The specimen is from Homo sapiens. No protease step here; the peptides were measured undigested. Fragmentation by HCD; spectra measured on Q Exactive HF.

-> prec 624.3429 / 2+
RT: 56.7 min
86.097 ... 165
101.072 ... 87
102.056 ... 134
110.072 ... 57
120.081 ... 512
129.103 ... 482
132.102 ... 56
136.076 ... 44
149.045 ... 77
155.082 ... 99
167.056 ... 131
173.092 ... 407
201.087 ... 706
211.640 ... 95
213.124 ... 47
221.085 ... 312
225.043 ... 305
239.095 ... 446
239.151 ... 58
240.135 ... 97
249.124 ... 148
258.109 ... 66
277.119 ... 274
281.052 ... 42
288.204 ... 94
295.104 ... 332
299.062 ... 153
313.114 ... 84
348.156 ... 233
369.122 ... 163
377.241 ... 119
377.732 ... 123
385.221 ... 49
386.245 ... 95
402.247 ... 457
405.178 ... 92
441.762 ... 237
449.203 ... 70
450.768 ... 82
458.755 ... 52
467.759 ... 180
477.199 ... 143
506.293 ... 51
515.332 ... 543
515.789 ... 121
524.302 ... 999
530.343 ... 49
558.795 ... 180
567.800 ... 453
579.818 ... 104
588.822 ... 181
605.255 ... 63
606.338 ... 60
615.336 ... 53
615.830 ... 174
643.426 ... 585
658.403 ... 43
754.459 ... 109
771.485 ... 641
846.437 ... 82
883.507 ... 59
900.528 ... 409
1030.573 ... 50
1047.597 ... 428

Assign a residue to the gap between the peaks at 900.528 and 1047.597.
The observed gap, 147.069, agrees with the residue mass of phenylalanine (F), 147.068.

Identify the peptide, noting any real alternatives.
AEFEQKINRL - firm, 99%

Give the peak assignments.
86.097 [immonium L/I] | 101.072 [immonium Q] | 102.056 [immonium E] | 120.081 [immonium F] | 132.102 [y1] | 173.092 [a2] | 201.087 [b2] | 249.124 [int(EF-CO)] | 258.109 [int(EQ)] | 277.119 [int(EF)] | 288.204 [y2] | 348.156 [b3] | 377.732 [y6-NH3++] | 385.221 [y3-NH3] | 386.245 [y6++] | 402.247 [y3] | 405.178 [int(FEQ)] | 441.762 [y7-H2O++] | 449.203 [a4] | 450.768 [y7++] | 477.199 [b4] | 515.332 [y4] | 515.789 [y8-NH3++] | 524.302 [y8++] | 558.795 [b9++] | 579.818 [y9-H2O++] | 588.822 [y9++] | 605.255 [b5] | 615.336 [prec-H2O++] | 615.830 [prec-NH3++] | 643.426 [y5] | 754.459 [y6-NH3] | 771.485 [y6] | 846.437 [b7] | 883.507 [y7-NH3] | 900.528 [y7] | 1030.573 [y8-NH3] | 1047.597 [y8]

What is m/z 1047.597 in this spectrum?
m/z 1047.597: y8, the last 8 residues (FEQKINRL), charge 1+.

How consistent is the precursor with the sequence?
The calculated m/z comes out at 624.3408, for an error of +3.4 ppm.